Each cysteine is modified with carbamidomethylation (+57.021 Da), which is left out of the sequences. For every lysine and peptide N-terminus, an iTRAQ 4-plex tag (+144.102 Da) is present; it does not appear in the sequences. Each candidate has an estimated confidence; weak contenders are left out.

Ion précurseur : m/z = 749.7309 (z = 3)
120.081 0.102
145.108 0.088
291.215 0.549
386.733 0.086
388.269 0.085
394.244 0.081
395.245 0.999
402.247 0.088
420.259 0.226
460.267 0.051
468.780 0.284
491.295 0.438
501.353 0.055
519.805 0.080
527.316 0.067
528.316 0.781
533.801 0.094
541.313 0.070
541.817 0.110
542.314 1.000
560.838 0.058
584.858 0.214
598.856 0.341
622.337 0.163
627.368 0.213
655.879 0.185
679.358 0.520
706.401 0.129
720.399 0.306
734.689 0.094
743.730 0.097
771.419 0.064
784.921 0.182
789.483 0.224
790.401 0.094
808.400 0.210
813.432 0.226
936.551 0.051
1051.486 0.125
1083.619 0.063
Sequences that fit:
* RKTDFFIGGEEGMAEK 99%
Modifications: only the fixed ones
Calculated mass: 2246.1731 Da
Error: -1.0 ppm
Bond coverage: 12 of 15
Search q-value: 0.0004
Organism: Homo sapiens
Measured neutral mass: 2246.171 Da
Residues the ladder does not order: R1-D4
Peak identities: 120.081 (immonium F), 291.215 (y1), 386.733 (b4-NH3^2), 395.245 (b4^2), 402.247 (y2-H2O), 420.259 (y2), 460.267 (b5-NH3^2), 468.780 (b5^2), 491.295 (y3), 533.801 (b6-NH3^2), 542.314 (b6^2), 598.856 (b7^2), 622.337 (y4), 627.368 (b8^2), 655.879 (b9^2), 679.358 (y5), 720.399 (b10^2), 743.730 (parent-H2O^3), 784.921 (b11^2), 789.483 (b4), 808.400 (y6), 813.432 (b12^2), 936.551 (b5), 1051.486 (y9), 1083.619 (b6)

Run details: Sample origin: Homo sapiens. Recorded for this sample: strain: HCT116; material: cells; health: colorectal cancer; itraq mix: metastatic clone (116, 117) vs non-metastatic parent clone (114, 115). The sample was digested using trypsin. Spectra from LTQ Orbitrap Velos.